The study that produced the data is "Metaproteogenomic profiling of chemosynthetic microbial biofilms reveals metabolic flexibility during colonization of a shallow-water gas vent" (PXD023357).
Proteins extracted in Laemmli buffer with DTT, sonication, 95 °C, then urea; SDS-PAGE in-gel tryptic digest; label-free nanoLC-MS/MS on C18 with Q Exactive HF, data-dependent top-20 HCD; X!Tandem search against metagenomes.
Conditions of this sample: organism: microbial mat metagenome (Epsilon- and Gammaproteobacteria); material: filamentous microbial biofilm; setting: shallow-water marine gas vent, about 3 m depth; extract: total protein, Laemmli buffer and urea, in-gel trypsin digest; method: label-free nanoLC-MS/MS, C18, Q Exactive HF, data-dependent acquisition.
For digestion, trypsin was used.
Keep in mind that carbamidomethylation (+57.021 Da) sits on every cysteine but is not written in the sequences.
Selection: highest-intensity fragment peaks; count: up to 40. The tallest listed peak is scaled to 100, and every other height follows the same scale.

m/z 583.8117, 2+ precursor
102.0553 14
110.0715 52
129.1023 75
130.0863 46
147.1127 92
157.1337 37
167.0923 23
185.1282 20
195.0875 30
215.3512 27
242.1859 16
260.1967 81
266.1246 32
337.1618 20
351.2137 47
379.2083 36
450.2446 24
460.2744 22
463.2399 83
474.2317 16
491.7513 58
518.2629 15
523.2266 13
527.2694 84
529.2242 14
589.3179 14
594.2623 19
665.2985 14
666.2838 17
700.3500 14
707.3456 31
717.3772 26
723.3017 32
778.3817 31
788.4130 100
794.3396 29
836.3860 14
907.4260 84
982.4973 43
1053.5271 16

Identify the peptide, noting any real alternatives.
IAGHAQEAEIK [99%]

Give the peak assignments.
{"imm(E)": 102.0553, "imm(H)": 110.0715, "y1-H2O": 129.1023, "y1-NH3": 130.0863, "y1": 147.1127, "a2": 157.1337, "internal-GH-CO": 167.0923, "b2": 185.1282, "internal-GH": 195.0875, "y2-H2O": 242.1859, "y2": 260.1967, "internal-AGH": 266.1246, "internal-HAQ": 337.1618, "a4": 351.2137, "b4": 379.2083, "b5": 450.2446, "y4": 460.2744, "y8 2+": 463.2399, "y9 2+": 491.7513, "y10-H2O 2+": 518.2629, "y10 2+": 527.2694, "y5": 589.3179, "y6-NH3": 700.3500, "b7": 707.3456, "y6": 717.3772, "b8": 778.3817, "y7": 788.4130, "b9": 907.4260, "y9": 982.4973, "y10": 1053.5271}

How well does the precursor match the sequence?
The computed m/z is 583.8118; the error is therefore -0.2 ppm.

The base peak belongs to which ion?
m/z 788.4130 represents y7, namely the last 7 residues (AQEAEIK), charge 1+.